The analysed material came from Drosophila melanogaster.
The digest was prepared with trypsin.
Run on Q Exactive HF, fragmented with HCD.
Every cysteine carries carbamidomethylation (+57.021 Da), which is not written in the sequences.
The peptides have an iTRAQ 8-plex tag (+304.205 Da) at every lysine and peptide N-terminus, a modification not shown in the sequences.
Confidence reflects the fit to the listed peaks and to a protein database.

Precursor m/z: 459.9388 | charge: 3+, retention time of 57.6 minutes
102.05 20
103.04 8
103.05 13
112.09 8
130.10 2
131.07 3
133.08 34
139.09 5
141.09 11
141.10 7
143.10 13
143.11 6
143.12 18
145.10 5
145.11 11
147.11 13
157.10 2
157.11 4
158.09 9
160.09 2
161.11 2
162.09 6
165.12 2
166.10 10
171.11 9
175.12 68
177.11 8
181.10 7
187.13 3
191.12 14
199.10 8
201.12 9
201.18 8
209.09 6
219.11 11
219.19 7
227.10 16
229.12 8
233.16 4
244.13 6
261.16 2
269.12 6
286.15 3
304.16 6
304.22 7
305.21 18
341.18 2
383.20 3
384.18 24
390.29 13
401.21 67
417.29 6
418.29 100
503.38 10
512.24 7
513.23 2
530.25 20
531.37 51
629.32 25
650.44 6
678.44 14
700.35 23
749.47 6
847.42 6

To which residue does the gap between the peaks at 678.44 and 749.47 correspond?
Gap of 71.03 observed, consistent with residue mass 71.04 for alanine (A).

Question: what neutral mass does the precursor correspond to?
First m/z − 1.00728, then × 3: 1376.795 Da.

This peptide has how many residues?
Residue count: 9.

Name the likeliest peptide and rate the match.
LLFAVEPER (99%)

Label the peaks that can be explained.
418.29 [b1] | 175.12 [y1] | 401.21 [y3] | 531.37 [b2] | 629.32 [y5] | 384.18 [y3-NH3] | 700.35 [y6] | 102.05 [Imm-E] | 530.25 [y4] | 143.12 [int(AV-CO)] | 305.21 [cleaved tag] | 227.10 [int(EP)] | 678.44 [b3] | 191.12 [int(FA-CO)] | 390.29 [a1] | 219.11 [int(FA)] | 503.38 [a2] | 158.09 [y1-NH3] | 201.12 [int(VE-CO)] | 171.11 [int(AV)] | 112.09 [Imm-R-NH3] | 199.10 [int(EP-CO)] | 229.12 [int(VE)] | 512.24 [y4-H2O] | 847.42 [y7] | 749.47 [b4] | 209.09 [int(EP-H2O)] | 650.44 [a3] | 304.16 [y2] | 157.11 [y1-H2O] | 233.16 [int(LF-CO)] | 286.15 [y2-H2O] | 383.20 [y3-H2O] | 513.23 [y4-NH3] | 261.16 [int(LF)]

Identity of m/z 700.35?
The ion y6 gives the peak at m/z 700.35; it corresponds to the last 6 residues (AVEPER), charge 1+.